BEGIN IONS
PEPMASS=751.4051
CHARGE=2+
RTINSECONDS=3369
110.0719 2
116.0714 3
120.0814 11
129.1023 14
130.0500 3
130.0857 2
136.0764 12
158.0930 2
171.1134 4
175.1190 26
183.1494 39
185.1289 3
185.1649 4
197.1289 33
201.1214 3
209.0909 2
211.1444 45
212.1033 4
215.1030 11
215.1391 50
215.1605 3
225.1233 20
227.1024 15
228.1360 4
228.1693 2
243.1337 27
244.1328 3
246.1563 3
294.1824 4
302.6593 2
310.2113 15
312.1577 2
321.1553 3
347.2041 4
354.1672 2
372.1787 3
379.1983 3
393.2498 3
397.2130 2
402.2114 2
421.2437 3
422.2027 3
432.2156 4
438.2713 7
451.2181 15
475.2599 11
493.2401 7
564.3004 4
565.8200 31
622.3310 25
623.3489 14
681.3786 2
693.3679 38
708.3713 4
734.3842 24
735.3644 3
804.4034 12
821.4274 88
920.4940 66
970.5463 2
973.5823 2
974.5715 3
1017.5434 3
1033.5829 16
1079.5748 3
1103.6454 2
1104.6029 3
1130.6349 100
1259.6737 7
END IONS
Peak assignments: 1130.63 -> y10; 821.43 -> y7; 920.49 -> y8; 215.14 -> a2; 211.14 -> PL internal; 183.15 -> PL-CO internal; 693.37 -> y6; 565.82 -> y10²⁺; 243.13 -> b2; 175.12 -> y1; 622.33 -> y5; 225.12 -> b2-H2O; 1033.58 -> y9; 227.10 -> EP internal; 451.22 -> b4-H2O; 310.21 -> PLV internal; 804.40 -> y7-NH3; 475.26 -> y4; 120.08 -> imm. F; 1259.67 -> y11; 438.27 -> PLVQ internal; 347.20 -> y3; 228.14 -> VQ internal; 564.30 -> b5-H2O; 372.18 -> b3; 246.16 -> y2; 402.21 -> y7-H2O²⁺; 354.17 -> b3-H2O; 209.09 -> EP-H2O internal; 681.38 -> b6; 158.09 -> y1-NH3
Peptide candidates:
* ELEPLVQAFQTAR, 99%
Molecular formula: C67H108N18O21
Calculated mass: 1500.7936 Da
Mass error: +1.3 ppm
Bond coverage: 11 of 12

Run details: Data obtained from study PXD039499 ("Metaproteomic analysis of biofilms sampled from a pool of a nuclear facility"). Sample details: organism: biofilm bacterial community (Sphingomonas, Caulobacter, Acidovorax); material: biofilm scraped from pool wall; setting: storage pool for radioactive materials in a nuclear facility. Protein cleavage by trypsin. Source instrument: Q Exactive HF.